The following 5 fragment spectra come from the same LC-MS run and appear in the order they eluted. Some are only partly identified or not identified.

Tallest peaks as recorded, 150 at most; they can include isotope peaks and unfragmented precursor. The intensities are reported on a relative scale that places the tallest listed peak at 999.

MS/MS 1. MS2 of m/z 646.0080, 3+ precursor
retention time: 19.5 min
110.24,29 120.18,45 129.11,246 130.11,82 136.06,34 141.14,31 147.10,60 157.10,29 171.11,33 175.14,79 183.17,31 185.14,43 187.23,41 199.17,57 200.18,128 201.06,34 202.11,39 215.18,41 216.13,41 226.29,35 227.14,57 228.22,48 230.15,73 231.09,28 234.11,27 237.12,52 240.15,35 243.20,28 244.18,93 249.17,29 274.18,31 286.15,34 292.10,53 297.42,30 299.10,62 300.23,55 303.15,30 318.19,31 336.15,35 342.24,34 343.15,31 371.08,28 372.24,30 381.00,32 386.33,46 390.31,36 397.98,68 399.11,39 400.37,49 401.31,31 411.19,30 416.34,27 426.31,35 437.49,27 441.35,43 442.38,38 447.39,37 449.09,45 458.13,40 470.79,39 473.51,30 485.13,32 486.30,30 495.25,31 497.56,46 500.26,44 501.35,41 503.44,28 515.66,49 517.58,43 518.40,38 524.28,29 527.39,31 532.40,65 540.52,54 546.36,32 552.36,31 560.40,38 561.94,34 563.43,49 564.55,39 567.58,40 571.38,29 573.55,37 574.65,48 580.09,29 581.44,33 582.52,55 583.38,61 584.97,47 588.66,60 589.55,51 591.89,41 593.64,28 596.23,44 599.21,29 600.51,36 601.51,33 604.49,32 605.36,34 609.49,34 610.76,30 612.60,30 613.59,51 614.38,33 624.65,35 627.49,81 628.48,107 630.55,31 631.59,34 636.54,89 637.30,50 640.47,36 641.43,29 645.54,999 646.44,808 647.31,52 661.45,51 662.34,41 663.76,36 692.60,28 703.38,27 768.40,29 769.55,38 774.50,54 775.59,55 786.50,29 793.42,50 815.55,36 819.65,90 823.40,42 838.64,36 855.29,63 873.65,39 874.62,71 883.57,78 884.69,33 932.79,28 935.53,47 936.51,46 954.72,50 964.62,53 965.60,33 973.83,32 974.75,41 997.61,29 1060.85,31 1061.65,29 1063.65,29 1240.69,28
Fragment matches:
147.10 y(1)+ +K
244.18 y(2)+ +P
786.50 y(6)+
883.57 y(7)+ +P
1240.69 y(11)+
819.65 y(14)++ +M[Oxidation]HI
299.10 b(3)+ +NIA
583.38 b(5)+ +M[Oxidation]H
527.39 b(10)++
129.11 y(1)-H2O+
200.18 a(2)+
136.06 imm(Y)
884.69 y(7)+ M+1
Top candidate: NIAM[Oxidation]HIAASKPEYLHPK [fairly high]

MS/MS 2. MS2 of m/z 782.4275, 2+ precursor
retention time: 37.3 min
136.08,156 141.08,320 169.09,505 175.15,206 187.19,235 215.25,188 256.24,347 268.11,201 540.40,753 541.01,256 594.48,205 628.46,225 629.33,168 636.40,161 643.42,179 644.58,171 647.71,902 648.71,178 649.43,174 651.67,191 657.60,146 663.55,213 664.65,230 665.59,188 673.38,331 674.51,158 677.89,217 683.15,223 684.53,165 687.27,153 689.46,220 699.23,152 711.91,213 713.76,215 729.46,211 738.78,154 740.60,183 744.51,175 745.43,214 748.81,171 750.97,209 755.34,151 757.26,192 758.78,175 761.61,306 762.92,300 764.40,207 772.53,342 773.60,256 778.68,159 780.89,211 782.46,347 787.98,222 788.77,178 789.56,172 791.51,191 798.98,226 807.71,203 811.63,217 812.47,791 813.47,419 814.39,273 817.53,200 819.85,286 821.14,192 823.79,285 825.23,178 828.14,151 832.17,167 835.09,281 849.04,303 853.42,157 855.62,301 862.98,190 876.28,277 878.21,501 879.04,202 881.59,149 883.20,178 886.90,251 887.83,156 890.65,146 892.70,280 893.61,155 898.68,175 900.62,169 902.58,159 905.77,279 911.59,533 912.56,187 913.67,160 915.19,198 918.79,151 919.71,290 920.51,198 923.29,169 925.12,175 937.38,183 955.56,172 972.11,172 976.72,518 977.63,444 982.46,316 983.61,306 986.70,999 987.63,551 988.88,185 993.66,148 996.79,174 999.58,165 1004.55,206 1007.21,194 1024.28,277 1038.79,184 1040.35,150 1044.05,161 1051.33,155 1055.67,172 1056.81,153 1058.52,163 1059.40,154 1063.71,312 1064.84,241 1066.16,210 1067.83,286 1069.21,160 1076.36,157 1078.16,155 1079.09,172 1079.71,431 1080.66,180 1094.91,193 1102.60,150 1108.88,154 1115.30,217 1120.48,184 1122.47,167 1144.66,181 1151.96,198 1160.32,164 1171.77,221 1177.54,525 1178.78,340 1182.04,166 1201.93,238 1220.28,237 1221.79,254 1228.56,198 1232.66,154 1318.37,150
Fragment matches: none made
Top candidate: unassigned

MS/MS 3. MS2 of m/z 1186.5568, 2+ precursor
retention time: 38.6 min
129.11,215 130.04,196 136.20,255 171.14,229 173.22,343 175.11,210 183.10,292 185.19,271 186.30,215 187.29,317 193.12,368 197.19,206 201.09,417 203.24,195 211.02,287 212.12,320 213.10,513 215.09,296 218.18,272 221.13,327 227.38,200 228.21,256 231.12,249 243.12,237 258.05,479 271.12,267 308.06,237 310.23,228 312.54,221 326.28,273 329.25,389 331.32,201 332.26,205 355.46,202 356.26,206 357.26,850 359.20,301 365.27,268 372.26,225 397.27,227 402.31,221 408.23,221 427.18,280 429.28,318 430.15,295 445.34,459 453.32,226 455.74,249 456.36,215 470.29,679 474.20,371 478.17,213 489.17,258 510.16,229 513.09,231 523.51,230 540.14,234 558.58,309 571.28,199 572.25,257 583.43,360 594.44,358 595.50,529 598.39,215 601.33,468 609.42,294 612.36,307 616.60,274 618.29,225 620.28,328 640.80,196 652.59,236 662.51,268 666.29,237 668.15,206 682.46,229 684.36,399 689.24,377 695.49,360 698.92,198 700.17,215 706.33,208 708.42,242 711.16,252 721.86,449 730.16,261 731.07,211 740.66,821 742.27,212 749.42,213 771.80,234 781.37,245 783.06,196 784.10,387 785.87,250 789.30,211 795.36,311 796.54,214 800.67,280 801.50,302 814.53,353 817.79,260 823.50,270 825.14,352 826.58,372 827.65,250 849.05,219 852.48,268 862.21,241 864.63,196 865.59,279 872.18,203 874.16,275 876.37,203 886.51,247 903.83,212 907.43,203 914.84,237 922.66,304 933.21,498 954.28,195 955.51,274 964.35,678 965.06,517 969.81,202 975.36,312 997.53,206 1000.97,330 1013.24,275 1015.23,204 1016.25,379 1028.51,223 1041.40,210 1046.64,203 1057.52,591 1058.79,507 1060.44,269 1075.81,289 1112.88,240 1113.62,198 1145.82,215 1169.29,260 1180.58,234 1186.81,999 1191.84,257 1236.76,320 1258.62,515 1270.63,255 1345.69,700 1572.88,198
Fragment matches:
218.18 y(2)+ +AK
365.27 y(3)+ +M[Oxidation]
594.44 y(5)+ +TQ
695.49 y(6)+ +T
826.58 y(7)+ +M
955.51 y(8)+ +E
1258.62 y(11)+ +DST
1345.69 y(12)+ +S
730.16 y(13)++ +L
1015.23 y(18)++
215.09 b(2)+ +LT
445.34 b(4)+ +ET
801.50 b(7)+ +PC[Carbamidomethyl]V
129.11 y(1)-H2O+
197.19 b(2)-H2O+
326.28 b(3)-H2O+
684.36 b(6)-H2O+
187.29 a(2)+
886.51 a(8)+
827.65 y(7)+ M+1
Top candidate: LTETPC[Carbamidomethyl]VLLSDSTEMTTQM[Oxidation]AK [high]

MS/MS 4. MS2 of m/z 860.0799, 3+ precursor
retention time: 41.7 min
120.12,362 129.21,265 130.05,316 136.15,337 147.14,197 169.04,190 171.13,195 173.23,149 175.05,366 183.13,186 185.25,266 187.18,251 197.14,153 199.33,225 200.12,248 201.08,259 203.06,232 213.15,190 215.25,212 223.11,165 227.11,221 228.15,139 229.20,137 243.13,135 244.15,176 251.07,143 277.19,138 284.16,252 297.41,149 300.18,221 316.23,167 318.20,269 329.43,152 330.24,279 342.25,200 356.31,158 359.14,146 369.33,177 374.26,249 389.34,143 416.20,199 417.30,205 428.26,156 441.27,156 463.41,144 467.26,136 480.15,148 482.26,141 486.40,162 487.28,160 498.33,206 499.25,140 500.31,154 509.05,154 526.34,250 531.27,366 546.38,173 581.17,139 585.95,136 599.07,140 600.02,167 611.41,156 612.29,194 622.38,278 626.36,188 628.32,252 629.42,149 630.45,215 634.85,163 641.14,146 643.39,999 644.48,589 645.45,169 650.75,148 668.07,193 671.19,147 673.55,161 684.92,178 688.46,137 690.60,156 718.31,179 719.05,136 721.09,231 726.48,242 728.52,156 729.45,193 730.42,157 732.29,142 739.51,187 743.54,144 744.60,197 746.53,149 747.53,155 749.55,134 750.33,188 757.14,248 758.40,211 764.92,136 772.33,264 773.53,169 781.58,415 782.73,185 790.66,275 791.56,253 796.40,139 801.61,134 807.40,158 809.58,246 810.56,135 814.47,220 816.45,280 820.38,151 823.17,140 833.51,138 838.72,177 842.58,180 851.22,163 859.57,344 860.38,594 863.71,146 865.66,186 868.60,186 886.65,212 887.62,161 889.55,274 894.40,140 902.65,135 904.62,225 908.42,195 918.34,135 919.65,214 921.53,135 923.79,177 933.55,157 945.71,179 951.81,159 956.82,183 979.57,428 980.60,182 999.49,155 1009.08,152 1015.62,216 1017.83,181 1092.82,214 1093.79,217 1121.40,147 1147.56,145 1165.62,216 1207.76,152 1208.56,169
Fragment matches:
147.14 y(1)+ +K
374.26 y(3)+ +NI
546.38 y(5)+ +GD
643.39 y(6)+ +P
889.55 y(8)+ +VM[Oxidation]
1165.62 y(10)+ +EM[Oxidation]
781.58 y(14)++
902.65 y(16)++ +EL
203.06 b(2)+ +TT
318.20 b(3)+ +D
417.30 b(4)+ +V
904.62 b(9)+
622.38 b(12)++ +LPE
175.05 a(2)+
Top candidate: TTDVTGSIELPEGIEM[Oxidation]VM[Oxidation]PGDNIK [high]

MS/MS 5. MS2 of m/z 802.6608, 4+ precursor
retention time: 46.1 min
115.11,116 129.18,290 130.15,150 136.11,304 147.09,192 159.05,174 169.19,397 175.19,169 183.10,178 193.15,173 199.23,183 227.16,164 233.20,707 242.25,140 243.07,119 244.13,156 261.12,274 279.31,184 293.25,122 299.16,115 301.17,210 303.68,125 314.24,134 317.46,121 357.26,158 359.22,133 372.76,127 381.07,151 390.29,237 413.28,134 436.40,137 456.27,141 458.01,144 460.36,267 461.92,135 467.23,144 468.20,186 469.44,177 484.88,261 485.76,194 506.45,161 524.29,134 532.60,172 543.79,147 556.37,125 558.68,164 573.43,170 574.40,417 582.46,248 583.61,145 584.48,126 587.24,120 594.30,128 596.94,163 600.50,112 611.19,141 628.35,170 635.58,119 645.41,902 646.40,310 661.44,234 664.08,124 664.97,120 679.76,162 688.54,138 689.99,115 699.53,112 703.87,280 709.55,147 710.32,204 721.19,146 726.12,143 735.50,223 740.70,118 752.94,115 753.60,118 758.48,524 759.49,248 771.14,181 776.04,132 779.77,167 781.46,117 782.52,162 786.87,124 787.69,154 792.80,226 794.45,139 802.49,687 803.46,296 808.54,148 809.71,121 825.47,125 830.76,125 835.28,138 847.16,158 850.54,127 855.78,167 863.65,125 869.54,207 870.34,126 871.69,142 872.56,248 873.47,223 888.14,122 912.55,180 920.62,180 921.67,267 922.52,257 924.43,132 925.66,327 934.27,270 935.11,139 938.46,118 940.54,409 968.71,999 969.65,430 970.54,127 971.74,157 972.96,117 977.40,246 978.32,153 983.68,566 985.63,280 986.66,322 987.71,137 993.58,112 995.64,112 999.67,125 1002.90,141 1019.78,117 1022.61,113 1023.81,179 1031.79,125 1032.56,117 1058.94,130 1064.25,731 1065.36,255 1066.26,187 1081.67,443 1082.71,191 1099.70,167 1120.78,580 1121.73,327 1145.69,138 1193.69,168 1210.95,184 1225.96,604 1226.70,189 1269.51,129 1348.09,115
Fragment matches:
175.19 y(1)+ +R
359.22 y(3)+ +IA
460.36 y(4)+ +T
574.40 y(5)+ +N
645.41 y(6)+ +A
758.48 y(7)+ +I
968.71 y(9)+ +PL
1081.67 y(10)+ +L
920.62 y(16)++
1145.69 y(20)++
940.54 y(25)+++
261.12 b(2)+ +M[Oxidation]I
390.29 b(3)+ +E
661.44 b(6)+ +TGI
524.29 b(9)++ +KEE
999.67 b(17)++
1064.25 b(18)++ +E
1120.78 b(19)++ +L
1225.96 b(21)++ +PL
556.37 y(5)-H2O+
628.35 y(6)-NH3+
1193.69 y(11)-NH3+
233.20 a(2)+
136.11 imm(Y)
646.40 y(6)+ M+1
759.49 y(7)+ M+1
969.65 y(9)+ M+1
1082.71 y(10)+ M+1
Top candidate: M[Oxidation]IETGIKEESAYYESLHELPLIANTIAR [high]

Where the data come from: Taxonomy: Buchnera aphidicola str. APS (Acyrthosiphon pisum). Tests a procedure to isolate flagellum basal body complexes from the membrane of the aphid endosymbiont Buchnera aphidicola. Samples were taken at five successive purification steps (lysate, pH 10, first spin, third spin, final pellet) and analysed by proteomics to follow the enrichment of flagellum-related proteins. Enzymatic digestion was performed using trypsin. The experiment used Orbitrap Fusion as its mass spectrometer. The fragment scans are low resolution (about ±0.5 m/z).